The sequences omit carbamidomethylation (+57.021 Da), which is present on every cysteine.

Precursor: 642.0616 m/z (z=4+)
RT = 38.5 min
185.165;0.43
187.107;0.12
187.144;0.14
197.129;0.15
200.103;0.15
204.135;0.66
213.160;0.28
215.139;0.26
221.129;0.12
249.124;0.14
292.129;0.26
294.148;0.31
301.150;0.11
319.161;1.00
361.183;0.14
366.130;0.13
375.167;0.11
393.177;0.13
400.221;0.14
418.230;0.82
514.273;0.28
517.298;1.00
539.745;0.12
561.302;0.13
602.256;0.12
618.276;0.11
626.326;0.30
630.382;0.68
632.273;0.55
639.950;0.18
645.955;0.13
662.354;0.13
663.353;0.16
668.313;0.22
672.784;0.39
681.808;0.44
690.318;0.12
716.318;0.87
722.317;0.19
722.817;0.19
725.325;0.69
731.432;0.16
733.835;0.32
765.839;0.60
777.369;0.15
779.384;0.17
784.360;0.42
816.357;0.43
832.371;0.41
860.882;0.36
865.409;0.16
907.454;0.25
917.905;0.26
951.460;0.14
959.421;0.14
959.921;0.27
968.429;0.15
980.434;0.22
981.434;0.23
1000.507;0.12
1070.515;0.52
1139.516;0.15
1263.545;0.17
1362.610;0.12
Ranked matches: {"YDSVHGRFDGEVSVDGNTLVVN[+0.9840]GK": 0.99}
Mods: deamidation on N22
Precursor mass error: +1.2 ppm
Backbone bonds with an ion: 13 of 23
Order not shown by the fragments: Y1-S3, V4-H5, G6-E11, V14-D15, G23-K24
Peaks accounted for:
| m/z | ion |
|---|---|
| 185.165 | internal LV-CO |
| 187.107 | y2-NH3 |
| 187.144 | internal TL-CO |
| 197.129 | internal TL-H2O |
| 204.135 | y2 |
| 213.160 | internal LV |
| 215.139 | internal TL |
| 301.150 | y3-H2O |
| 319.161 | y3 |
| 366.130 | b3 |
| 400.221 | y4-H2O |
| 418.230 | y4 |
| 517.298 | y5 |
| 602.256 | b5 |
| 630.382 | y6 |
| 632.273 | b11^2+ |
| 645.955 | b18^3+ |
| 681.808 | b12^2+ |
| 716.318 | b13-H2O^2+ |
| 725.325 | b13^2+ |
| 731.432 | y7 |
| 832.371 | b15^2+ |
| 860.882 | b16^2+ |
| 917.905 | b17^2+ |
| 959.421 | b18-H2O^2+ |
| 959.921 | b18-NH3^2+ |
| 968.429 | b18^2+ |
| 1263.545 | b11 |
| 1362.610 | b12 |

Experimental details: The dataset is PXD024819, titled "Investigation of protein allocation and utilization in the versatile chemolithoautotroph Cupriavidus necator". The biological material was derived from Cupriavidus necator H16. Peptides were generated by digestion with trypsin. Spectra were acquired by HCD fragmentation; the instrument was Q Exactive HF.